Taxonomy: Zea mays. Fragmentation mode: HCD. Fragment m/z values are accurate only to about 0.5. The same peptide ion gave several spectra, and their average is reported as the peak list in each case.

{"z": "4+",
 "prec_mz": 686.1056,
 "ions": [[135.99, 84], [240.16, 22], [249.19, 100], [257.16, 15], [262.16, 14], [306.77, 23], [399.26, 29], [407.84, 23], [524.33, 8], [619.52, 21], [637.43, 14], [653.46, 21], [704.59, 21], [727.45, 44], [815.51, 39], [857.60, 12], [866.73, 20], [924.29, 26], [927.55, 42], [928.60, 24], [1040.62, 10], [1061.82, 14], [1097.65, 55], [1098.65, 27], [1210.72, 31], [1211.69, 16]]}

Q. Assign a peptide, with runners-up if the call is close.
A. YIQQSFQDGTLHLIGLLSDGGVHSR (confident, 99%)

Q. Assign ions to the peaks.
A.
- 249.19: a2
- 135.99: imm Y
- 1097.65: y11
- 727.45: y7
- 927.55: y9
- 1210.72: y12
- 399.26: y3
- 1098.65: y11 13C
- 924.29: y18²⁺
- 928.60: y9 13C
- 306.77: y6²⁺
- 407.84: y8²⁺
- 866.73: y17²⁺
- 1211.69: y12 13C
- 1061.82: y20²⁺
- 262.16: y2
- 857.60: y17-H2O²⁺
- 1040.62: y10

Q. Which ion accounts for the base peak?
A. The peak at m/z 249.19 is the ion a2, which here means the first 2 residues (YI), charge 1+, minus CO.

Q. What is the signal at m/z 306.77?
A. m/z 306.77 = y6²⁺; the last 6 residues (GGVHSR), charge 2+.

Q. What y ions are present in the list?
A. y2, y3, y6, y7, y8, y9, y10, y11, y12, y17, y18 and y20.